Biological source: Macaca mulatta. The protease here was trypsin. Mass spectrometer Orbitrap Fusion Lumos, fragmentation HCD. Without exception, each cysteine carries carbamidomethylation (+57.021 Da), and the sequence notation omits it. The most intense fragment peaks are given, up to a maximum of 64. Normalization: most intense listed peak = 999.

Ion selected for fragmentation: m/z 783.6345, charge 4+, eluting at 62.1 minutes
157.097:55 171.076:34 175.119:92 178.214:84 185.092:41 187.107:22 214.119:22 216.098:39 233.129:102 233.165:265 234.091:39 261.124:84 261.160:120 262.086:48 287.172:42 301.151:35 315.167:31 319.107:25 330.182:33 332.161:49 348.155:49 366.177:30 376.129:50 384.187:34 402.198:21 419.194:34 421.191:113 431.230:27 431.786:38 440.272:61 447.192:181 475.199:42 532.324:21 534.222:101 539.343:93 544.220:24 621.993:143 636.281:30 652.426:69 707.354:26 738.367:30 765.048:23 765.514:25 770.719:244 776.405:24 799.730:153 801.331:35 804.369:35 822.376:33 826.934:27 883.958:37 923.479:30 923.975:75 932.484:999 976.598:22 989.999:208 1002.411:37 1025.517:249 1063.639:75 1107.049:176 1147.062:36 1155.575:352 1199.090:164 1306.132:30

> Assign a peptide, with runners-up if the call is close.
FLCTGGVSPYADPNTCRGDSGGPLIVHKR (0.99)

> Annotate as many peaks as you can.
internal-GV = 157.097 | y1 = 175.119 | internal-SP = 185.092 | internal-VS = 187.107 | internal-GGV = 214.119 | internal-NT = 216.098 | internal-PY-CO = 233.129 | a2 = 233.165 | internal-CT-CO = 234.091 | internal-PY = 261.124 | b2 = 261.160 | internal-CT = 262.086 | internal-GGVS = 301.151 | internal-TGGV = 315.167 | internal-CTG = 319.107 | internal-PYA = 332.161 | internal-SPY = 348.155 | internal-NTC = 376.129 | internal-SPYA = 419.194 | b3 = 421.191 | y7++ = 431.786 | y3 = 440.272 | y10++ = 532.324 | y4 = 539.343 | y17+++ = 621.993 | b6 = 636.281 | y5 = 652.426 | y20+++ = 738.367 | y6 = 765.514 | y21+++ = 770.719 | y22+++ = 799.730 | b8-H2O = 804.369 | b8 = 822.376 | y15++ = 826.934 | y16++ = 883.958 | y17-H2O++ = 923.479 | y17-NH3++ = 923.975 | y17++ = 932.484 | y9 = 976.598 | y18++ = 989.999 | y19++ = 1025.517 | y10 = 1063.639 | y20++ = 1107.049 | y21-NH3++ = 1147.062 | y21++ = 1155.575 | y22++ = 1199.090

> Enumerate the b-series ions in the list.
b2, b3, b6 and b8.

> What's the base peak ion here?
m/z 932.484 is identified as y17++, representing the last 17 residues (PNTCRGDSGGPLIVHKR), charge 2+.

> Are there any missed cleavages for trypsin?
Cleavage did not occur after R17 and K28; the total is 2.

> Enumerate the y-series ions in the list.
y1, y3, y4, y5, y6, y7, y9, y10, y15, y16, y17, y18, y19, y20, y21 and y22.